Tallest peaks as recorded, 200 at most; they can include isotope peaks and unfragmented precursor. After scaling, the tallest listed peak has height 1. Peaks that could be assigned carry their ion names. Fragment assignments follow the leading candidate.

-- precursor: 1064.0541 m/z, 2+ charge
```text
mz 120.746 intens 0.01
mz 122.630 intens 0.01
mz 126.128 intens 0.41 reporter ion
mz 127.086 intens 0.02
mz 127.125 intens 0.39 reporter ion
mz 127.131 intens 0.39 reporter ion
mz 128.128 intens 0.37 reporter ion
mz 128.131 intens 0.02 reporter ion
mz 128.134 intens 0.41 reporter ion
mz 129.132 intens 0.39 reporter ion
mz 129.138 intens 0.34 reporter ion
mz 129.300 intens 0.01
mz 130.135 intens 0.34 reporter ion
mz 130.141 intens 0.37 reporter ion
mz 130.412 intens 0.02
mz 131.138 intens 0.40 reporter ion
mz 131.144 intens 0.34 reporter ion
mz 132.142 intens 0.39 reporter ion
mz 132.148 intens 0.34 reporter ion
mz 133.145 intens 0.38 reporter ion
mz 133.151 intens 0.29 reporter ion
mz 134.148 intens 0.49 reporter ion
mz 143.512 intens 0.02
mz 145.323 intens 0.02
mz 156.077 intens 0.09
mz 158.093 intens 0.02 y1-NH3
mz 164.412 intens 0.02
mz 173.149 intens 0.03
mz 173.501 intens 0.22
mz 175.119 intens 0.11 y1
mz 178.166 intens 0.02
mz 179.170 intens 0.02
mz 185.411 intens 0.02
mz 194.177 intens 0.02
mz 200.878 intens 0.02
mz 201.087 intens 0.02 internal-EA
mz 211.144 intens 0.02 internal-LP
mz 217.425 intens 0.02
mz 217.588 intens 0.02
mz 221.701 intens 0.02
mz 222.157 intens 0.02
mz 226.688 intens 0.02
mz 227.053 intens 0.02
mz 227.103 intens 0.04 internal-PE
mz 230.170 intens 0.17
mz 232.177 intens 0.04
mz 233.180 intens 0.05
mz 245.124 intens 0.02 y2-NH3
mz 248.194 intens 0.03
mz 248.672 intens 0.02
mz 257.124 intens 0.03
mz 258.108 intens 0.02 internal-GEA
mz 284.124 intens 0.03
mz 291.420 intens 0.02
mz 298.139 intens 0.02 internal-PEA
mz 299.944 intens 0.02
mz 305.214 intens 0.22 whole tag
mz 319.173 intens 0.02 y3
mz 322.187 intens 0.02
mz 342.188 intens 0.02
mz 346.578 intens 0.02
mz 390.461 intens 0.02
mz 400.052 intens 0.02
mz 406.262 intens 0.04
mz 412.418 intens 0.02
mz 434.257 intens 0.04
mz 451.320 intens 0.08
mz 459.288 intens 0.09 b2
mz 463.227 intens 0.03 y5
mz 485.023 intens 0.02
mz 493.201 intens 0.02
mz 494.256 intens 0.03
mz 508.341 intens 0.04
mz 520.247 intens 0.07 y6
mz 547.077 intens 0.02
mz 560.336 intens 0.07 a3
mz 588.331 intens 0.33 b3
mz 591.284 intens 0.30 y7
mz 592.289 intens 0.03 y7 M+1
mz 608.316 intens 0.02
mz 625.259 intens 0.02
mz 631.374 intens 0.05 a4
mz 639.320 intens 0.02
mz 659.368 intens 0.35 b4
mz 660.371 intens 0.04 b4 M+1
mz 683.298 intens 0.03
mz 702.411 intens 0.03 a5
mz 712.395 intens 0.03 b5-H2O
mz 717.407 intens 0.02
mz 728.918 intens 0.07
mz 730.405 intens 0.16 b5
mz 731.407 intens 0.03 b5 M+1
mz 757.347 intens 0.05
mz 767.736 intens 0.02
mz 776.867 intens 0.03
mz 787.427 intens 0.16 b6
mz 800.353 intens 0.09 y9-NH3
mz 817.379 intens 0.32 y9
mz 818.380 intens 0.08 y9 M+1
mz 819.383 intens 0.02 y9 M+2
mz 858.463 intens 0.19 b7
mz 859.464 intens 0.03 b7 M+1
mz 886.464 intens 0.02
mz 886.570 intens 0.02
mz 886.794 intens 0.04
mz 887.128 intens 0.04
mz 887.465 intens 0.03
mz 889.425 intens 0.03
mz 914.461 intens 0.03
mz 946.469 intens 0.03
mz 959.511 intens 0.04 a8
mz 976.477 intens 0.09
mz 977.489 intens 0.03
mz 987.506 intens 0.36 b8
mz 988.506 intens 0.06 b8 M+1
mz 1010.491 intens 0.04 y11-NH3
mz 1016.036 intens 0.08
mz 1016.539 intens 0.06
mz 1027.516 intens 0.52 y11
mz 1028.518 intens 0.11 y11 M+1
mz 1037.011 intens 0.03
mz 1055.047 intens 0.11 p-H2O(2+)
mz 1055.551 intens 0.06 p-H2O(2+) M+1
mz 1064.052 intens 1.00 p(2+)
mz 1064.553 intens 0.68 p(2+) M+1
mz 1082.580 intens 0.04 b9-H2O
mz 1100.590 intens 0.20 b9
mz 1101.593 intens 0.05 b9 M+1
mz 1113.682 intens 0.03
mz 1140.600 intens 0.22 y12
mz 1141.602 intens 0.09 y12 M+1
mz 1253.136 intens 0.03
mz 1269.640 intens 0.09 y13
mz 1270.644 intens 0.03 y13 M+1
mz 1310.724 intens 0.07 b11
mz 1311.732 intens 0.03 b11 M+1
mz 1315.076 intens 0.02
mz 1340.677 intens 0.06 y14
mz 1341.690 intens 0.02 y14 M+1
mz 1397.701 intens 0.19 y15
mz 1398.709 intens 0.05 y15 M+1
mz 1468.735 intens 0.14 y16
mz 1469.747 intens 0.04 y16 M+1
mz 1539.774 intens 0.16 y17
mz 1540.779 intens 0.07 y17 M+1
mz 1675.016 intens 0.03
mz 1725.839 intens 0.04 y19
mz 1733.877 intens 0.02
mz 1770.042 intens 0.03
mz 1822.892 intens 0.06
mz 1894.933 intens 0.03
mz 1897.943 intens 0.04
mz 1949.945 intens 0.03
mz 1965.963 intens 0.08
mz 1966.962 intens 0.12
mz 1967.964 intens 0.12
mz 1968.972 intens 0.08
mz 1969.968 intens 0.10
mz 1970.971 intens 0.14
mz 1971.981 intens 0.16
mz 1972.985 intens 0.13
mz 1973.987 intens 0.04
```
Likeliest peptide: (tmtpro)-PGEAAGAELPLPEAGGSGSR (0.99)
Elemental formula: C84[13C]7H148N24[15N]2O32; Theoretical neutral mass: 2126.0929 Da; Precursor mass error: +0.4 ppm; Share of listed intensity explained: 79%; Precursor neutral mass: 2126.094 Da

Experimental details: Organism of origin: Rattus norvegicus. The sample was digested using trypsin. Which instrument and fragmentation? Orbitrap Fusion and HCD.